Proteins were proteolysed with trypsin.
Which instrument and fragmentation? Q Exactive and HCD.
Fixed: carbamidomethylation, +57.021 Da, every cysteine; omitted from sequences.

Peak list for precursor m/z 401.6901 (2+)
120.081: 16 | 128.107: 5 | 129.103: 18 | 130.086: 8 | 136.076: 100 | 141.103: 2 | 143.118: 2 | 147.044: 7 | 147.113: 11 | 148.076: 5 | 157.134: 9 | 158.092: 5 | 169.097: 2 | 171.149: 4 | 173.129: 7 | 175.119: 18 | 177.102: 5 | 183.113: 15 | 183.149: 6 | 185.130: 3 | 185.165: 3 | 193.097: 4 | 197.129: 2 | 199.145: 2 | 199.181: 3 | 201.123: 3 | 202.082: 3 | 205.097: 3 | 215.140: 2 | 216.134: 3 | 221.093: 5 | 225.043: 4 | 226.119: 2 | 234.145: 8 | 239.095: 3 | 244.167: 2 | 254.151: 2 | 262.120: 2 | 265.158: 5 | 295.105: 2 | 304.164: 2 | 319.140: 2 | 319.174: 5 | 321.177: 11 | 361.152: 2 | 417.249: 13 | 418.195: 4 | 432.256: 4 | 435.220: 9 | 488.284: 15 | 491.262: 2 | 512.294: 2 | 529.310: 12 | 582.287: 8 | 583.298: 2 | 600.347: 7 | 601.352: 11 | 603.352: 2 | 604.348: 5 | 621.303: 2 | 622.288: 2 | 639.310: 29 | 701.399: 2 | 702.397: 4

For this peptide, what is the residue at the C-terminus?
K, lysine.

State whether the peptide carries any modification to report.
None.

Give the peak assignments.
147.11 -> y1 +K, 234.15 -> y2 +S, 321.18 -> y3 +S, 435.22 -> y4 +N, 582.29 -> y5 +F, 639.31 -> y6 +G, 221.09 -> b2 +YG, 129.10 -> y1-H2O, 130.09 -> y1-NH3, 216.13 -> y2-H2O, 418.20 -> y4-NH3, 621.30 -> y6-H2O, 622.29 -> y6-NH3, 193.10 -> a2, 177.10 -> internal-GF-CO, 202.08 -> internal-NS, 205.10 -> internal-GF, 262.12 -> internal-FN, 319.14 -> internal-GFN, 120.08 -> immonium F, 136.08 -> immonium Y

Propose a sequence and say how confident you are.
{"YGFNSSK": 0.99}

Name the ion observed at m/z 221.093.
The peak at m/z 221.093 belongs to b2, i.e. the first 2 residues (YG), charge 1+.

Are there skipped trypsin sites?
No.

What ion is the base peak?
Peak m/z 136.076 -> immonium Y: the immonium ion of tyrosine.